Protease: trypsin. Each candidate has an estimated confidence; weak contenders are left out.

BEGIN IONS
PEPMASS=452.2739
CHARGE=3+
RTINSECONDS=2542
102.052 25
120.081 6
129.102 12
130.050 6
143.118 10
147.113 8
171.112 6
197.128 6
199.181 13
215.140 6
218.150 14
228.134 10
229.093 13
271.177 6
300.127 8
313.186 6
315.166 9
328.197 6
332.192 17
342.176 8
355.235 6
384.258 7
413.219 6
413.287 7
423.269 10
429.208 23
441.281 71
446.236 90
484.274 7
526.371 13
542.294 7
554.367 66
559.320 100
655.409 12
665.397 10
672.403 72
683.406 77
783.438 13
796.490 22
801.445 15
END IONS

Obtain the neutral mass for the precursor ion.
First m/z − 1.00728, then × 3: 1353.800 Da.

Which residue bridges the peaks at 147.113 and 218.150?
Between the peaks lies a gap of 71.037, matching alanine (A), for which the residue mass is 71.037.

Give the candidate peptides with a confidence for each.
KAALGLELINNAK (secure)

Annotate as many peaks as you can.
  147.113 y1 +K
  218.150 y2 +A
  332.192 y3 +N
  446.236 y4 +N
  559.320 y5 +I
  672.403 y6 +L
  801.445 y7 +E
  271.177 b3 +KAA
  384.258 b4 +L
  441.281 b5 +G
  554.367 b6 +L
  683.406 b7 +E
  796.490 b8 +L
  129.102 y1-H2O
  315.166 y3-NH3
  429.208 y4-NH3
  542.294 y5-NH3
  783.438 y7-H2O
  423.269 b5-H2O
  665.397 b7-H2O
  413.287 a5
  526.371 a6
  655.409 a7
  143.118 int. LG-CO
  171.112 int. LG
  228.134 int. IN
  229.093 int. NN
  313.186 int. AALG
  342.176 int. INN
  355.235 int. ALGL